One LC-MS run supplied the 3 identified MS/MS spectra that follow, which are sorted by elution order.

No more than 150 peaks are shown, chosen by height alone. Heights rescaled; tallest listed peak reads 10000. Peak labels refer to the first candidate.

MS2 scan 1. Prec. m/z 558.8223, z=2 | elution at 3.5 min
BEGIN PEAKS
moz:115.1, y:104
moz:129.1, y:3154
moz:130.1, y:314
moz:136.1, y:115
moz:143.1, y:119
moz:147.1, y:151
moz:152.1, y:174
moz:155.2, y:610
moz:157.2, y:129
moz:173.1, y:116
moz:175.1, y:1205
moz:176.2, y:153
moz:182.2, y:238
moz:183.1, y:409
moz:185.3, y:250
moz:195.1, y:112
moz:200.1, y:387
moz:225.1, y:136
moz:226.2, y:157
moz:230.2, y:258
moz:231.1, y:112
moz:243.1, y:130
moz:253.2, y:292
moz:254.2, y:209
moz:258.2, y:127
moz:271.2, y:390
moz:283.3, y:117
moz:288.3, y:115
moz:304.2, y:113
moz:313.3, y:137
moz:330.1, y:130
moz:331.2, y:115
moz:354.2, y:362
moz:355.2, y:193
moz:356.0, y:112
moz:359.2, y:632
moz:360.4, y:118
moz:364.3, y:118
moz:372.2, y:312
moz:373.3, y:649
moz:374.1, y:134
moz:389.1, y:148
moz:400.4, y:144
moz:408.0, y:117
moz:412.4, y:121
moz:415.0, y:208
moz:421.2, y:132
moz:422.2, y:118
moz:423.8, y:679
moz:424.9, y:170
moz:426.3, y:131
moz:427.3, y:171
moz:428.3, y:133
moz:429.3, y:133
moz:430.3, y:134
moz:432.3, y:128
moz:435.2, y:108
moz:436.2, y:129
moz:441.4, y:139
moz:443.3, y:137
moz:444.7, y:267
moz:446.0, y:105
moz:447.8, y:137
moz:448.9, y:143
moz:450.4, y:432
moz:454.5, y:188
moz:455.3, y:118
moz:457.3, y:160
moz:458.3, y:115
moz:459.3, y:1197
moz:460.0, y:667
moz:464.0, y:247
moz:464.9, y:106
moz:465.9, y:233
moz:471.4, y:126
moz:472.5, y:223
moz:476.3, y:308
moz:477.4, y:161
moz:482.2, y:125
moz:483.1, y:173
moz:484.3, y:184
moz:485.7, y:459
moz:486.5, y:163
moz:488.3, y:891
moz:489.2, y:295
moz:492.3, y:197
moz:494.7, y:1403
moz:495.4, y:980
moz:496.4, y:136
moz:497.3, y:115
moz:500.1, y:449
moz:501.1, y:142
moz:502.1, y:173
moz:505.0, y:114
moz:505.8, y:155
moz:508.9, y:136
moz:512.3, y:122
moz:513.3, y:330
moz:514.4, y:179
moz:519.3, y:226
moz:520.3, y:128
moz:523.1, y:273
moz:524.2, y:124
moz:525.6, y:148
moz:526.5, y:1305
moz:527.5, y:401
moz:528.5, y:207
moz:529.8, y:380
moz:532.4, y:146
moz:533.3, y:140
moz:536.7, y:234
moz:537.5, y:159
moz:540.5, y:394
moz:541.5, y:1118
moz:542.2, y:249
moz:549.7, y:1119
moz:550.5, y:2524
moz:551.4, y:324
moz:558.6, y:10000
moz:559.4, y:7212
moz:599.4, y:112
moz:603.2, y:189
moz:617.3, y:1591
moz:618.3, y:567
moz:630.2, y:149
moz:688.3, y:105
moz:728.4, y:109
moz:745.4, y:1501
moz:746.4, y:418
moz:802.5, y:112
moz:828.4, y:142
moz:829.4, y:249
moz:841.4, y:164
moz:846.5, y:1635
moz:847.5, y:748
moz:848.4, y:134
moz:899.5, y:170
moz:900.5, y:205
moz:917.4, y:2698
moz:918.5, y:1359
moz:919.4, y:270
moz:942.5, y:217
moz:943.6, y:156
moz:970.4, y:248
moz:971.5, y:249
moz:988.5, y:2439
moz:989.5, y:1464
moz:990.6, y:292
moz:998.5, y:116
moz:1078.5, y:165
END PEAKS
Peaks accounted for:
y1	175.1
y3	359.2
y4	488.3
y5	617.3
y6	745.4
y6++	373.3
y7	846.5
y7++	423.8
y8	917.4
y8++	459.3
y9	988.5
y9++	494.7
b2	200.1
b3	271.2
b4	372.2
b5	500.1
b9	942.5
y6-NH3	728.4
y8-H2O	899.5
y8-NH3	900.5
y8-H2O++	450.4
y9-NH3	971.5
y9-H2O++	485.7
b2-H2O	182.2
b2-NH3	183.1
b3-H2O	253.2
b4-H2O	354.2
a3	243.1
p-H2O++	549.7
y3 13C	360.4
y4 13C	489.2
b5 13C	501.1
y5 13C	618.3
y6 13C	746.4
y7 13C	847.5
y8 13C	918.5
b9 13C	943.6
y9 13C	989.5
Proposed peptide: KAATKEEAIR
ID confidence: 99%
Alternative assignments: nothing close
PTMs: none
Calculated monoisotopic mass: 1115.6299 Da
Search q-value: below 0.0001

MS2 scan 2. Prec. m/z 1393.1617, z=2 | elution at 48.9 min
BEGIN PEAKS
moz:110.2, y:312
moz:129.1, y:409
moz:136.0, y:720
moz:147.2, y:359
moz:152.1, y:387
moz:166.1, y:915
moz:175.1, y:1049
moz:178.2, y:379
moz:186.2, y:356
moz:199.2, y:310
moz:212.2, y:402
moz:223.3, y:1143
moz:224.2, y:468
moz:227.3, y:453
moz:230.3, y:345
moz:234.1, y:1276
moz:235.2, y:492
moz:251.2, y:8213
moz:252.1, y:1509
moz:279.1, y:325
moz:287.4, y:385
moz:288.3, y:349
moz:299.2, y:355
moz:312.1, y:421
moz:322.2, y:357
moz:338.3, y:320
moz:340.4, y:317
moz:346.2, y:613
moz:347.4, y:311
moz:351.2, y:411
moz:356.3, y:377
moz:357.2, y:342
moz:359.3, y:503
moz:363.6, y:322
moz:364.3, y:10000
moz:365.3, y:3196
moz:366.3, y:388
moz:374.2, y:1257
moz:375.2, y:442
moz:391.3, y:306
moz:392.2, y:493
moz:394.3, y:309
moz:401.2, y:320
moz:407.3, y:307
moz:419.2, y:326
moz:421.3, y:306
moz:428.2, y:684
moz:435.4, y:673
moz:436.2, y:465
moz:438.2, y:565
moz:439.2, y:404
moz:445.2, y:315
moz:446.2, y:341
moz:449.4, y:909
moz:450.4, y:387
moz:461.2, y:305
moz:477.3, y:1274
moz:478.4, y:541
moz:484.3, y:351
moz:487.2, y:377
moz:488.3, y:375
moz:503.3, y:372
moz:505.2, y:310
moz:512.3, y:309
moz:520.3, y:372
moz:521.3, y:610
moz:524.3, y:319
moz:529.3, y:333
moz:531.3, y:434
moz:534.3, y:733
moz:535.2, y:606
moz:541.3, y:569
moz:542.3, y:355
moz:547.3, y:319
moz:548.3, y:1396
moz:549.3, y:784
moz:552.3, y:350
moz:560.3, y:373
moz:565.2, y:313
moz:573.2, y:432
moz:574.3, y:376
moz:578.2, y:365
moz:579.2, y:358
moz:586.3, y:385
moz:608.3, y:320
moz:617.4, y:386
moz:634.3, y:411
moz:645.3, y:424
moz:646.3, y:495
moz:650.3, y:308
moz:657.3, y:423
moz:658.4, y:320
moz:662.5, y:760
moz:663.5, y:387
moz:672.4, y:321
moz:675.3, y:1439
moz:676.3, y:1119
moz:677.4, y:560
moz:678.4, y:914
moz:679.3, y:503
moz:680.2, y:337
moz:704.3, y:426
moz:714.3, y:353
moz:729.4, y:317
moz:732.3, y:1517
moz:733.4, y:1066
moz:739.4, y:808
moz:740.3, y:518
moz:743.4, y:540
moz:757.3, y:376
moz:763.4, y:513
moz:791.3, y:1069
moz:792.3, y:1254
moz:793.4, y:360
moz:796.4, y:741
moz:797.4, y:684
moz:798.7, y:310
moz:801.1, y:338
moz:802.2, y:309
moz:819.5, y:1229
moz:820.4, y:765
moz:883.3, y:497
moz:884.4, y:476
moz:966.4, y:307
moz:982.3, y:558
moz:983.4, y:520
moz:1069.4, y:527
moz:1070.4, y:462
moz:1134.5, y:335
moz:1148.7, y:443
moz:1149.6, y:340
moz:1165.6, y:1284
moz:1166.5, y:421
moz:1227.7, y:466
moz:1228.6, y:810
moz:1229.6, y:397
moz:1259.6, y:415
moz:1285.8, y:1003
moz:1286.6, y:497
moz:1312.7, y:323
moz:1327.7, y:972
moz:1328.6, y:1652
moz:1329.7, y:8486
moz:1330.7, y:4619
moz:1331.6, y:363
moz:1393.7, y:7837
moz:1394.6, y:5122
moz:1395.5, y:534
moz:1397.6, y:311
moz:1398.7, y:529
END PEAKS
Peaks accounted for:
y1	147.2
y3	351.2
y4	438.2
y7	739.4
y8	796.4
b2	251.2
b3	364.3
b4	477.3
b5	548.3
b6	662.5
y1-H2O	129.1
y26-H2O++	1327.7
b2-NH3	234.1
b3-H2O	346.2
b6-NH3	645.3
a2	223.3
a4	449.4
b7 or b15++	791.3
imm(Y)	136.0
b3 13C	365.3
b4 13C	478.4
b6 13C	663.5
Proposed peptide: LHLIANEPGTYDGISASYSGPGFSGM[Oxidation]K
ID confidence: 90%
Alternative assignments: nothing close
PTMs: oxidation on M26
Calculated monoisotopic mass: 2784.3065 Da
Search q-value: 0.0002

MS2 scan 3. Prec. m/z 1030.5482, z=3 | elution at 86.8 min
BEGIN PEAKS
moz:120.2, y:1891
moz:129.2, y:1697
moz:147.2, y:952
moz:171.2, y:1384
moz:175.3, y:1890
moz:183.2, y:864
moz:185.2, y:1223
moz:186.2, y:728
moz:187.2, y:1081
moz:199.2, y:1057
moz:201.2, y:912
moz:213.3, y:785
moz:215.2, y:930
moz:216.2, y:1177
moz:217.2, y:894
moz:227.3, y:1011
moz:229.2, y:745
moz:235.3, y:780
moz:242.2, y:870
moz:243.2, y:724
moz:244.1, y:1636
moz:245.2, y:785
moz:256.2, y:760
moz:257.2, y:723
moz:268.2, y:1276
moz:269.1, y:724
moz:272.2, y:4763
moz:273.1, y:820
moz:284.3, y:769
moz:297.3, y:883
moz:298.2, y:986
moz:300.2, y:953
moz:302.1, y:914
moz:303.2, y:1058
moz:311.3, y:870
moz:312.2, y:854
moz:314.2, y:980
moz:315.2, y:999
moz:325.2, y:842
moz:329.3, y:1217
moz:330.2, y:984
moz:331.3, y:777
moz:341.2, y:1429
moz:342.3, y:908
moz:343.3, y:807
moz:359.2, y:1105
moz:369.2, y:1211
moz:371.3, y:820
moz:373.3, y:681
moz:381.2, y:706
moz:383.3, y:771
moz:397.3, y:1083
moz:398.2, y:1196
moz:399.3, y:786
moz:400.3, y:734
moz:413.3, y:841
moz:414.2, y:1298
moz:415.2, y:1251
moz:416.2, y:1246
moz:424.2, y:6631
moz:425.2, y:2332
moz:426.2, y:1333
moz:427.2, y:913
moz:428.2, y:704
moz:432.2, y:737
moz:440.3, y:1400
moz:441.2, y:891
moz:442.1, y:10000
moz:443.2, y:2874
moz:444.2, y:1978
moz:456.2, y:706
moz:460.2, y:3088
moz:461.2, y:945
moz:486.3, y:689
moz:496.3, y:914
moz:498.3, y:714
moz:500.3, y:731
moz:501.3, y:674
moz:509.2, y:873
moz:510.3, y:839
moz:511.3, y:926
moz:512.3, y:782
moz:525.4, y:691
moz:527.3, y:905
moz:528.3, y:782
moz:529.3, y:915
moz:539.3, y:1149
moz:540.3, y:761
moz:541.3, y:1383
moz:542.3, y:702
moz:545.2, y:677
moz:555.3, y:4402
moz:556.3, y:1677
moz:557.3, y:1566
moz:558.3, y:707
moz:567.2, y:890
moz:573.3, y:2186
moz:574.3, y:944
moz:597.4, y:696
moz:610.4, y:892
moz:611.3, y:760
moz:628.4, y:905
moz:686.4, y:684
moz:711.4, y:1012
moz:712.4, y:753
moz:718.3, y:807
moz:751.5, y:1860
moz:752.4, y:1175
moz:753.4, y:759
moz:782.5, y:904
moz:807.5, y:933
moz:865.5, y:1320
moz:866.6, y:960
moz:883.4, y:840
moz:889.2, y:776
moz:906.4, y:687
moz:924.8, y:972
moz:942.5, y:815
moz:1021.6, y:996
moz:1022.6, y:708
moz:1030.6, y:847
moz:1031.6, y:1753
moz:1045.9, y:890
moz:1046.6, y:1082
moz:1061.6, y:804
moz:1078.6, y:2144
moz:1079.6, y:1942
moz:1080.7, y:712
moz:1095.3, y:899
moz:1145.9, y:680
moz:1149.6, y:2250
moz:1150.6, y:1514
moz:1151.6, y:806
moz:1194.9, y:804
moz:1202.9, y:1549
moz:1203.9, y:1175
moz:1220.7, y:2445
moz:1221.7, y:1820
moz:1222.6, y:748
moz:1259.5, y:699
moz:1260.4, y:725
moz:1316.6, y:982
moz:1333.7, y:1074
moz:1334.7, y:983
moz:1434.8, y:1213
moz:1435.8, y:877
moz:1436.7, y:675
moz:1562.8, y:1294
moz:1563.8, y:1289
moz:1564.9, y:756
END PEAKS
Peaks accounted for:
y2	303.2
y3	440.3
y4	541.3
y6	751.5
y7	865.5
y9	1021.6
y9++	511.3
y10	1078.6
y11	1149.6
y12	1220.7
y13	1333.7
y14	1434.8
y16	1562.8
y18++	889.2
y19++	924.8
y21++	1045.9
y22++	1095.3
y23++	1145.9
y24++	1202.9
y25++	1259.5
b2	272.2
b3	359.2
b4	460.2
b5	573.3
b6	686.4
y10-NH3	1061.6
b4-H2O	442.1
b5-H2O	555.3
b8-H2O	883.4
a2	244.1
b4-H2O 13C	443.2
b4 13C	461.2
b5 13C	574.3
y6 13C	752.4
y9 13C	1022.6
y11 13C	1150.6
y12 13C	1221.7
y13 13C	1334.7
y14 13C	1435.8
y16 13C	1563.8
Proposed peptide: [Gln->pyro-Glu]-QC[Carbamidomethyl]STLINTVELATLGATLAAGGVNPLTHKR
ID confidence: 99%
Alternative assignments: nothing close
PTMs: cyclisation to pyroglutamate on the N-terminus and carbamidomethylation on C2
Calculated monoisotopic mass: 3088.6339 Da
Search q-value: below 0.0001

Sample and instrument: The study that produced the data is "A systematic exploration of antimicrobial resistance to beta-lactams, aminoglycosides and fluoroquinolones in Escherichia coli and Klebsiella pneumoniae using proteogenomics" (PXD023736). Organism: Escherichia coli. Clinical Escherichia coli and Klebsiella pneumoniae isolates were profiled by whole genome sequencing, broth microdilution susceptibility testing and shotgun proteomics to see which antimicrobial resistance proteins can be detected by LC-MS/MS and explain resistance to beta-lactams, aminoglycosides and fluoroquinolones. Protein abundances, including porins, were compared between resistant and susceptible isolates. Conditions of this sample: material: cell pellet; medium: Mueller-Hinton II broth; time: overnight culture. The digest was prepared with trypsin. The instrument in this experiment was Orbitrap Fusion Lumos; ions were fragmented by HCD. Low-resolution MS/MS; allow 0.5 m/z on fragment masses.